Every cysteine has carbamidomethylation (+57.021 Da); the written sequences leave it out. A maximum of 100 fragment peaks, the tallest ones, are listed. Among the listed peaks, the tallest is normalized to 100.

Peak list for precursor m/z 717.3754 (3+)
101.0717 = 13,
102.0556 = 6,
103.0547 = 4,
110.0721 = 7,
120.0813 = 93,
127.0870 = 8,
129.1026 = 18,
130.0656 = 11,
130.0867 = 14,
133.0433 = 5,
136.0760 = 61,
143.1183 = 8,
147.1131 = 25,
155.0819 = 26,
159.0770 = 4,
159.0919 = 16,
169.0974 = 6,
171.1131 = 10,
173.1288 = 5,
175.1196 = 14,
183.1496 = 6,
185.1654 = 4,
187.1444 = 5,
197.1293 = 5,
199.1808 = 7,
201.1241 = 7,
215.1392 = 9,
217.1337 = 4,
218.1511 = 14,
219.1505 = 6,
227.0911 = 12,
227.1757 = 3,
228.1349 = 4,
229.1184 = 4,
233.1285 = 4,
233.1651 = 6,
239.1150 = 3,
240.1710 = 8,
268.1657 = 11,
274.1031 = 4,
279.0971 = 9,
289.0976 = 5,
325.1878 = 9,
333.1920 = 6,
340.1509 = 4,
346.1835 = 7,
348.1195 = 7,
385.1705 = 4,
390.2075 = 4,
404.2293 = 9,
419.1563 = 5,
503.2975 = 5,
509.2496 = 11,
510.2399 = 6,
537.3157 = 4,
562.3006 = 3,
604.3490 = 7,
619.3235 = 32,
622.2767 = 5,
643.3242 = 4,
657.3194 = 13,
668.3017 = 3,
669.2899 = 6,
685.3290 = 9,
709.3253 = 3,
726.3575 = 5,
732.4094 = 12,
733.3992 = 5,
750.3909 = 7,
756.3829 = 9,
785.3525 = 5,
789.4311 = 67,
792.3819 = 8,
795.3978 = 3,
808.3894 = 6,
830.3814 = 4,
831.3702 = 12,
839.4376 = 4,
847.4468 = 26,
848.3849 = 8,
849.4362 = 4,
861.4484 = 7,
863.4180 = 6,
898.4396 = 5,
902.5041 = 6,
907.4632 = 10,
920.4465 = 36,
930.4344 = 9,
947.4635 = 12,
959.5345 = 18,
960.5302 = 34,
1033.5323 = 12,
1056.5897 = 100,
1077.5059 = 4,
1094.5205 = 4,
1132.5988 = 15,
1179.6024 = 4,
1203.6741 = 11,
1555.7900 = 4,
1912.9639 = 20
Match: ASQGNNLYVFPGIGLGCAIAK (secure)
Modifications: only the fixed ones; Formula: C96H152N26O28S; Monoisotopic mass: 2149.0990 Da; Share of listed intensity explained: 56%; Organism: Trypanosoma brucei; Measured neutral mass: 2149.104 Da
Peaks accounted for:
101.0717	imm. Q
120.0813	imm. F
127.0870	int(PG-CO)
129.1026	y1-H2O
130.0867	y1-NH3
133.0433	imm. C(cam)
136.0760	imm. Y
143.1183	int(GI-CO)
147.1131	y1
155.0819	int(PG)
159.0770	b2
171.1131	int(GI)
201.1241	y2-NH3
218.1511	y2
228.1349	int(NL)
268.1657	int(PGI)
289.0976	int(GCA)
325.1878	int(PGIG)
562.3006	y5
619.3235	y6
668.3017	b7-NH3
685.3290	b7
732.4094	y7
733.3992	y14++
789.4311	y8
830.3814	b8-H2O
831.3702	b8-NH3
848.3849	b8
902.5041	y9
930.4344	b9-NH3
947.4635	b9
959.5345	y10
1056.5897	y11
1077.5059	b10-NH3
1094.5205	b10
1203.6741	y12

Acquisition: The sample was obtained from Trypanosoma brucei. The study asks which proteins lie close to the flagellar tip protein CARP3, which is needed for social motility and tsetse fly salivary gland colonization in Trypanosoma brucei. The sample: material: cells; time: bloodstream form. Protein digestion was performed with trypsin. Spectrometer: Q Exactive. The peak lists were processed by MaxQuant, which moves fragments of known charge to their 1+ m/z.